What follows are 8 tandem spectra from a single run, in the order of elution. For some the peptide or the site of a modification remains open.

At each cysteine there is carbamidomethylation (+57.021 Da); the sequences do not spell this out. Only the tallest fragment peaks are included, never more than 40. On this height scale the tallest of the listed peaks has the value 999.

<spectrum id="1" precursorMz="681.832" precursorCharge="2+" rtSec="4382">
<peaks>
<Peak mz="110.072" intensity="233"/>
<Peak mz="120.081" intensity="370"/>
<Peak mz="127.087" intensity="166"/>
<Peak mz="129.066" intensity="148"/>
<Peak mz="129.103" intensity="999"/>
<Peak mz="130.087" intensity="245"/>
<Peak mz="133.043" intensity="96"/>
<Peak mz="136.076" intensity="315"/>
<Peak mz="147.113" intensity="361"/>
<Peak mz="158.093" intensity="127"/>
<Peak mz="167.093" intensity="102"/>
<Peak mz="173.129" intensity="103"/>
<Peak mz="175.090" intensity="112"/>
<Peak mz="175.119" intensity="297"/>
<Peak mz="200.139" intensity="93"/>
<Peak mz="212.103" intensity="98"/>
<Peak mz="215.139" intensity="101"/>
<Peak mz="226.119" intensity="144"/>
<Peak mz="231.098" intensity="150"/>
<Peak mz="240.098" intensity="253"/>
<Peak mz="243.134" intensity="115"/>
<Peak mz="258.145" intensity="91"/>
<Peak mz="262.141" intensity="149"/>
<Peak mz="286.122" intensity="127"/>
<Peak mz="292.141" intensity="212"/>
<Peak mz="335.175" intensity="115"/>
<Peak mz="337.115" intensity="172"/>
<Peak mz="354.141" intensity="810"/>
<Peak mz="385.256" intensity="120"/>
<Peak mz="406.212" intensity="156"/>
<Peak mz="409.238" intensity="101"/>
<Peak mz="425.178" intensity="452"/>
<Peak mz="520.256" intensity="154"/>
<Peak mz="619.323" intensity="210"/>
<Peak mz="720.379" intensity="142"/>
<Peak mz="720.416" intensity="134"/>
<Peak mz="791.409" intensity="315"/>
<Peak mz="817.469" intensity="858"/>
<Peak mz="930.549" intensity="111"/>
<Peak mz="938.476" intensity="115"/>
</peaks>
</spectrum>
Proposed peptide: [-17.0265]-QQNAFATVNAGMK
Certainty: secure, 99%
PTMs: cyclisation to pyroglutamate on the N-terminus; Calculated monoisotopic mass: 1361.6398 Da; Cleavages seen: 10 of 12; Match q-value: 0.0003; Observed mass: 1361.649 Da; Stretches of unproven order: Q1-Q2, G11-M12
Annotated peaks: 147.113 y1; 335.175 y3; 406.212 y4; 520.256 y5; 619.323 y6; 720.379 y7; 791.409 y8; 938.476 y9; 240.098 b2; 354.141 b3; 425.178 b4; 129.103 y1-H2O; 130.087 y1-NH3; 337.115 b3-NH3; 212.103 a2; 129.066 internal-AG; 120.081 immonium F

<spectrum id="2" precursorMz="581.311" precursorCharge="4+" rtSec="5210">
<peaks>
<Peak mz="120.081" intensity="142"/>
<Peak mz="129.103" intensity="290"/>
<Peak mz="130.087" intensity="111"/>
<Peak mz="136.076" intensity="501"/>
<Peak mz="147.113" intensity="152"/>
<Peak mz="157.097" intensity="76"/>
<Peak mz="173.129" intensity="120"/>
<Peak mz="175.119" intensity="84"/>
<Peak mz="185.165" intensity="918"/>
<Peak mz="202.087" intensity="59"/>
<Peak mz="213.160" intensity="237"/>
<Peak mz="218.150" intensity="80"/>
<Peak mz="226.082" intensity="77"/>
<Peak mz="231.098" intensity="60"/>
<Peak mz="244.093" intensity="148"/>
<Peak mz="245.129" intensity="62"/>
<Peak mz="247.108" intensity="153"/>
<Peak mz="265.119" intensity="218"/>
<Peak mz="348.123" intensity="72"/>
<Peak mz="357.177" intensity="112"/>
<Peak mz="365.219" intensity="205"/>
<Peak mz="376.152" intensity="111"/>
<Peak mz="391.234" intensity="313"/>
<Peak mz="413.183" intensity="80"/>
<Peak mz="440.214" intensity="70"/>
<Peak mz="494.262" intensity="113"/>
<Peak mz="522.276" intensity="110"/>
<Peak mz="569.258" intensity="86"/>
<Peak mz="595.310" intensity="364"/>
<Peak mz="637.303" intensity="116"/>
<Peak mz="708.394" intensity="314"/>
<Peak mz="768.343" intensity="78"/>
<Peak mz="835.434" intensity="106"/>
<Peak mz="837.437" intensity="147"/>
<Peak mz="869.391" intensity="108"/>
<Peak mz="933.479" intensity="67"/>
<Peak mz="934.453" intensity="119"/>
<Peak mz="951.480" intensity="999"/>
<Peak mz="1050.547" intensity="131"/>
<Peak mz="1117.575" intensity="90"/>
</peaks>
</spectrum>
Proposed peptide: KLEDAATYLSLPSTKGELEEK
Certainty: uncertain, 60%
Observed mass: 2321.215 Da
Annotated peaks: 147.113 y1; 933.479 y8; 1117.575 y10; 129.103 y1-H2O; 130.087 y1-NH3; 494.262 b9-H2O 2+; 136.076 immonium Y

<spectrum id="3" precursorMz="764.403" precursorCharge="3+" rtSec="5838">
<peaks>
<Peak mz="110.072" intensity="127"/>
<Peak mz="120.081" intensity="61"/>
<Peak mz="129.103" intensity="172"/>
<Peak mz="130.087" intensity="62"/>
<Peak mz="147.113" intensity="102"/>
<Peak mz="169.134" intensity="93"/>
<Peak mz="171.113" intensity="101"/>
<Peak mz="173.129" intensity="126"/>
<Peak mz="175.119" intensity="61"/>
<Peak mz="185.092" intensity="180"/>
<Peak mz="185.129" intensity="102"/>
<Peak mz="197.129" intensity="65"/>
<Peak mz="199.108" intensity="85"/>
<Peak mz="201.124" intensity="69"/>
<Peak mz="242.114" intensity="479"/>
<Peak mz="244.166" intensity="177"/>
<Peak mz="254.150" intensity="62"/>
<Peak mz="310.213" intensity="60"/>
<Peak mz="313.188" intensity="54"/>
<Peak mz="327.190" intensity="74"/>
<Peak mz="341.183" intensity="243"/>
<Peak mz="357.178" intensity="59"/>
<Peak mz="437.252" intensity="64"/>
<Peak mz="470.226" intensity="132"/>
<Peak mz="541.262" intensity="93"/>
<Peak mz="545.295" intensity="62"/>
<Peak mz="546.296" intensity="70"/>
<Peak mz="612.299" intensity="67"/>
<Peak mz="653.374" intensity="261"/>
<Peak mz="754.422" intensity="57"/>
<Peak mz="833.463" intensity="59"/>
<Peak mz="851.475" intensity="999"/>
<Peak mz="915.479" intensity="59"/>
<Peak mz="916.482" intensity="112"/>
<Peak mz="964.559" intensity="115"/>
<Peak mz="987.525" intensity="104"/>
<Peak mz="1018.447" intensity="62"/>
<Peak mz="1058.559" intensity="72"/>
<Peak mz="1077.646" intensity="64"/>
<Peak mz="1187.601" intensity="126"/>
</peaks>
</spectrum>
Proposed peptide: ASLDSAGASGNSPVLLPTPAVGGPR
Certainty: probable, 90%
PTMs: none; Calculated monoisotopic mass: 2290.1917 Da; Cleavages seen: 7 of 24; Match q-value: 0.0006; Observed mass: 2290.187 Da; Stretches of unproven order: A1-S12, P13-V14, P19-P24
Annotated peaks: 175.119 y1; 653.374 y7; 327.190 y7 2+; 754.422 y8; 851.475 y9; 964.559 y10; 1077.646 y11; 1018.447 b12; 833.463 y9-H2O; 1058.559 y23-NH3 2+; 254.150 b3-H2O; 244.166 a3; 310.213 internal-PVL

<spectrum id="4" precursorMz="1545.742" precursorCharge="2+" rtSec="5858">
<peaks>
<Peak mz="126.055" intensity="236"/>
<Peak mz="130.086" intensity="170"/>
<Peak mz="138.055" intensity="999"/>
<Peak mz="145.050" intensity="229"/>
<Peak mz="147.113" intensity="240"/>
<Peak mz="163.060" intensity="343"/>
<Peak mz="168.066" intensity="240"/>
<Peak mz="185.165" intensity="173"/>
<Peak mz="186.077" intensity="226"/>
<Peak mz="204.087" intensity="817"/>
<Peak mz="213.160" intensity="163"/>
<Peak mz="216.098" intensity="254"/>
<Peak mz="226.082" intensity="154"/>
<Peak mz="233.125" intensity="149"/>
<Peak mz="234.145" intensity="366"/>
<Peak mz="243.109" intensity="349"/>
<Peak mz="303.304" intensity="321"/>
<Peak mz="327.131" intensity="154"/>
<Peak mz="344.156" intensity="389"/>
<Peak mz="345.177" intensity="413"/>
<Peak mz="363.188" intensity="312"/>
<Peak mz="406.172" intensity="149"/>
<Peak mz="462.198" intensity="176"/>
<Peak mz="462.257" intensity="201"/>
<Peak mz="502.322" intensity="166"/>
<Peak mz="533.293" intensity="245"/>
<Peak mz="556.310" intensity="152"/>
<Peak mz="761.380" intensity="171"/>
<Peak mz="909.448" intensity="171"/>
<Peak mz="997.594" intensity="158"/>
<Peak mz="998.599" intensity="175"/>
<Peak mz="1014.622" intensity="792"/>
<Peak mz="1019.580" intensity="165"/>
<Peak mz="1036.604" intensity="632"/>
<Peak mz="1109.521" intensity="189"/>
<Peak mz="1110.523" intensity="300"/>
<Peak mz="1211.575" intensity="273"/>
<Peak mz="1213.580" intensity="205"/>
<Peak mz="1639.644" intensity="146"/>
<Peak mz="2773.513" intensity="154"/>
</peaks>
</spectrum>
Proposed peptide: VITNQYNSPTGLYSSENISNFNNAVESK
Certainty: probable, 90%
PTMs: none; Calculated monoisotopic mass: 3089.4578 Da; Cleavages seen: 9 of 27; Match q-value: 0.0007; Observed mass: 3089.469 Da; Stretches of unproven order: V1-I2, T3-Q5, Y6-I18, S19-F21
Annotated peaks: 147.113 y1; 234.145 y2; 363.188 y3; 462.257 y4; 533.293 y5; 761.380 y7; 1109.521 y10; 213.160 b2; 556.310 b5; 130.086 y1-NH3; 345.177 y3-H2O; 185.165 a2; 344.156 internal-TNQ; 406.172 internal-NQY; 462.198 internal-YNSP

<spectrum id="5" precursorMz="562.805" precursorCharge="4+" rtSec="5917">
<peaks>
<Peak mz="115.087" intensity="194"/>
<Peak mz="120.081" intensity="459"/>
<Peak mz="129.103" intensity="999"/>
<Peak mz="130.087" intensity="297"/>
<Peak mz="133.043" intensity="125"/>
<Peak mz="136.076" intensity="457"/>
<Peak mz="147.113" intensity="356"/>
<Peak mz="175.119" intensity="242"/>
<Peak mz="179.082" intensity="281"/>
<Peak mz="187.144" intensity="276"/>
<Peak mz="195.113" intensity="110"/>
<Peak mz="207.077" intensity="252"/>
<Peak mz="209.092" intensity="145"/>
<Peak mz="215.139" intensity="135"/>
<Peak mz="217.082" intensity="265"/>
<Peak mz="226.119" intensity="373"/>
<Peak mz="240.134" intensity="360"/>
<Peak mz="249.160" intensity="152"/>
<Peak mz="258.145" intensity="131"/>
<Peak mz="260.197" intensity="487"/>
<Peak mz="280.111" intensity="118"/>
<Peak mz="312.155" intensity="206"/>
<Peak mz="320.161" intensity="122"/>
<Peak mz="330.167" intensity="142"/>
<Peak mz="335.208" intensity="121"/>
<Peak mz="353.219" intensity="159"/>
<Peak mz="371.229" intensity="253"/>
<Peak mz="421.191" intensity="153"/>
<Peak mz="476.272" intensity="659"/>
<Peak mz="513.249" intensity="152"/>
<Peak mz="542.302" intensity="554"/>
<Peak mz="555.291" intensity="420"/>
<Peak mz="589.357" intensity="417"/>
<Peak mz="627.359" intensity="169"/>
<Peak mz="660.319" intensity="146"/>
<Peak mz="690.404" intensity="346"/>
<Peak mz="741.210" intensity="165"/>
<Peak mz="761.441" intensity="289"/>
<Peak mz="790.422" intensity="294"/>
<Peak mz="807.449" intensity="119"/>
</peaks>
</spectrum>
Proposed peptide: EKLCFLDKVEPQATISEIK
Certainty: probable, 90%
PTMs: only the fixed ones; Calculated monoisotopic mass: 2247.1821 Da; Cleavages seen: 8 of 18; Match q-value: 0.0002; Observed mass: 2247.191 Da; Stretches of unproven order: E1-K2, C4-Q12, S16-E17
Annotated peaks: 147.113 y1; 260.197 y2; 476.272 y4; 589.357 y5; 690.404 y6; 761.441 y7; 258.145 b2; 371.229 b3; 129.103 y1-H2O; 130.087 y1-NH3; 240.134 b2-H2O; 353.219 b3-H2O; 513.249 b4-H2O; 660.319 b5-H2O; 187.144 internal-TI-CO; 215.139 internal-TI; 217.082 internal-SE; 226.119 internal-PQ; 312.155 internal-ISE-H2O; 330.167 internal-ISE; 421.191 internal-LCF; 120.081 immonium F; 133.043 immonium C(cam)

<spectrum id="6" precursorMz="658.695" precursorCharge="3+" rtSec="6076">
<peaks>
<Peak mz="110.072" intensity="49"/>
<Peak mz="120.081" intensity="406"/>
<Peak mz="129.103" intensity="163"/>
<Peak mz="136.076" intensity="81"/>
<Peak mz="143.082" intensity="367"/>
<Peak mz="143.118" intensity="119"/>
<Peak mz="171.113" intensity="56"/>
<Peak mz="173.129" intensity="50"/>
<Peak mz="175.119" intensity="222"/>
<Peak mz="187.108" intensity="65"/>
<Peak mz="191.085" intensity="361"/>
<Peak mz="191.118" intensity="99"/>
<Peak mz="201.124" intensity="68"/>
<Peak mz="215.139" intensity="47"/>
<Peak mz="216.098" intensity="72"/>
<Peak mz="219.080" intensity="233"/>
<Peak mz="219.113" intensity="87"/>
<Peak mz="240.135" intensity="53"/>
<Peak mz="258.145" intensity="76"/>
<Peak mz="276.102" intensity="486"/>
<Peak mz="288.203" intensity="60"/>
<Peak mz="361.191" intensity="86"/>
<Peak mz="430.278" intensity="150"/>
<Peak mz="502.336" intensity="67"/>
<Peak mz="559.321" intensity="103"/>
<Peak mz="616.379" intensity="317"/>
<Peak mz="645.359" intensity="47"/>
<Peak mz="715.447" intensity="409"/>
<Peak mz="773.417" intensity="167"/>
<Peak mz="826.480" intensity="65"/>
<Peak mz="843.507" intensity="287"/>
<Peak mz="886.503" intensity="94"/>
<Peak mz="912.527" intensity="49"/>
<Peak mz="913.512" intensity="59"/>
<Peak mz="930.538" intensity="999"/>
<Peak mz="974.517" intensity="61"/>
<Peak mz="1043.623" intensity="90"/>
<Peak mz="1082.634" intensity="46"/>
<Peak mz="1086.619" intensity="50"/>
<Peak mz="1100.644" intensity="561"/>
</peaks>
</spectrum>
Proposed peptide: FAANINKESIIDVEGVVR
Certainty: probable, 90%
PTMs: none; Calculated monoisotopic mass: 1973.0582 Da; Cleavages seen: 7 of 17; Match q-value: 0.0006; Observed mass: 1973.063 Da; Stretches of unproven order: F1-A2, A3-E8, S9-I10, D12-V13, G15-V17
Annotated peaks: 175.119 y1; 430.278 y4; 559.321 y5; 773.417 y7; 886.503 y8; 1086.619 y10; 219.113 b2; 191.118 a2; 120.081 immonium F

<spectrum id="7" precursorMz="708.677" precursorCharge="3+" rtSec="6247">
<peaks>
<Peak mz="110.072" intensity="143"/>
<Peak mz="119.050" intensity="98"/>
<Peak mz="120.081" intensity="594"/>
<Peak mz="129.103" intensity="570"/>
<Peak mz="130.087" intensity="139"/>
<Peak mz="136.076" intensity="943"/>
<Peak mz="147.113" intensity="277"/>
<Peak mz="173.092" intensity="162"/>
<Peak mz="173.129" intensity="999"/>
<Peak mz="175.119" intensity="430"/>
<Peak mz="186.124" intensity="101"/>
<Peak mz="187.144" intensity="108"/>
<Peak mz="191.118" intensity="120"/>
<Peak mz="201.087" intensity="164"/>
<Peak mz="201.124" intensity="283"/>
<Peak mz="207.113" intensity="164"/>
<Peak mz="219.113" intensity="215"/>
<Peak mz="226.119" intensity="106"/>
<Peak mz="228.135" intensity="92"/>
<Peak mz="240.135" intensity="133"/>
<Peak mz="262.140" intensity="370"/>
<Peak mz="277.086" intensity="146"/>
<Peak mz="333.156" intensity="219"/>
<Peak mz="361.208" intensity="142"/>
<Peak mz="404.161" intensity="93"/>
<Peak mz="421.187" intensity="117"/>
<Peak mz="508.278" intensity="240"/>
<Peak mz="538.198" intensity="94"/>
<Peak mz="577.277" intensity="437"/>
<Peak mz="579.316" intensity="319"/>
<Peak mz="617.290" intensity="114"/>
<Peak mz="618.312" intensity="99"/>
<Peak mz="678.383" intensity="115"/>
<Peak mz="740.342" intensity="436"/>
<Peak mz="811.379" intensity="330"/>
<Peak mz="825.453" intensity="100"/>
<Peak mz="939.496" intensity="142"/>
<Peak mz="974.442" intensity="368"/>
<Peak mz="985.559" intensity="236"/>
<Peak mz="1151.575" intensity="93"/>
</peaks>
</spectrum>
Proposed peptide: ISGTAFSVGSGSVYAYGVMDR
Certainty: probable, 90%
PTMs: none; Calculated monoisotopic mass: 2122.9994 Da; Cleavages seen: 7 of 20; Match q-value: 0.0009; Observed mass: 2123.009 Da; Stretches of unproven order: I1-S2, G3-V13, G17-V18, M19-D20
Annotated peaks: 175.119 y1; 421.187 y3; 577.277 y5; 740.342 y6; 811.379 y7; 974.442 y8; 201.124 b2; 404.161 y3-NH3; 240.135 b3-H2O; 173.129 a2; 173.092 internal-TA; 191.118 internal-AF-CO; 219.113 internal-AF; 120.081 immonium F; 136.076 immonium Y

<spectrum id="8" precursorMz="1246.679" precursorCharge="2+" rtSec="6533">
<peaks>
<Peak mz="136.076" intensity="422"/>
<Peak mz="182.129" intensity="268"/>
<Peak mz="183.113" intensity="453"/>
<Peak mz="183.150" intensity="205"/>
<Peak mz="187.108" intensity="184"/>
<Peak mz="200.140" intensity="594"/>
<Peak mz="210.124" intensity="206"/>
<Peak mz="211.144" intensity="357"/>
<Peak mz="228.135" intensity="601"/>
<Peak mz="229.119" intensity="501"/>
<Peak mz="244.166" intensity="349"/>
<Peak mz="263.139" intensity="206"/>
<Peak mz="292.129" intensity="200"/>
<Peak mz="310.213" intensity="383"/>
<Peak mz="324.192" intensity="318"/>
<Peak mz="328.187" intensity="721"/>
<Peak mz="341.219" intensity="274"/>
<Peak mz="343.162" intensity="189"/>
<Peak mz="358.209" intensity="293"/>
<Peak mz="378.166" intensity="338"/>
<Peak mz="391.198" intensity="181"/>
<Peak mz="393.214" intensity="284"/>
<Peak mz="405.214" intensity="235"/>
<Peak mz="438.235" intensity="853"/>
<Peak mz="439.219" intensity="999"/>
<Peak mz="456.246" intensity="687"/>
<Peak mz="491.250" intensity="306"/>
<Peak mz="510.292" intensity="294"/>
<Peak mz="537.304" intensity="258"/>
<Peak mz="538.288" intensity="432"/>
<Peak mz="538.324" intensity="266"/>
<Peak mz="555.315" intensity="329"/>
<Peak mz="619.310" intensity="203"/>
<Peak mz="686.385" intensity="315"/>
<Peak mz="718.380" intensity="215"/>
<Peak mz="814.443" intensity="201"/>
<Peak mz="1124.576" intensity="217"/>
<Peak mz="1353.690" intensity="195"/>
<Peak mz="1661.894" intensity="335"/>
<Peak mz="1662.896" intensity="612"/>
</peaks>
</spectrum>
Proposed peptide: QVLDVYLPLVIDYFQSQINPK
Certainty: secure, 99%
PTMs: none; Calculated monoisotopic mass: 2491.3363 Da; Cleavages seen: 11 of 20; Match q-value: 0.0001; Observed mass: 2491.343 Da; Stretches of unproven order: Q1-V2, P8-D12, Y13-F14, S16-I18, P20-K21
Annotated peaks: 244.166 y2; 358.209 y3; 686.385 y6; 814.443 y7; 1124.576 y9; 1661.894 y14; 228.135 b2; 341.219 b3; 456.246 b4; 555.315 b5; 718.380 b6; 210.124 b2-H2O; 324.192 b3-NH3; 438.235 b4-H2O; 439.219 b4-NH3; 537.304 b5-H2O; 538.288 b5-NH3; 200.140 a2; 183.150 internal-LP-CO; 211.144 internal-LP; 229.119 internal-LD; 263.139 internal-VY; 310.213 internal-PLV; 328.187 internal-VLD; 378.166 internal-DVY; 491.250 internal-LDVY; 538.324 internal-PLVID; 136.076 immonium Y; 1662.896 y14 M+1

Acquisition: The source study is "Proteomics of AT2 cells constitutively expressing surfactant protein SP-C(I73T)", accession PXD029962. The sample material stems from Mus musculus. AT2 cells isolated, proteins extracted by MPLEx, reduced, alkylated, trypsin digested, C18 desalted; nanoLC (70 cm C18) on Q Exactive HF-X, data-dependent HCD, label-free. Enzyme used for proteolysis: trypsin. The technique used to fragment the peptides was HCD.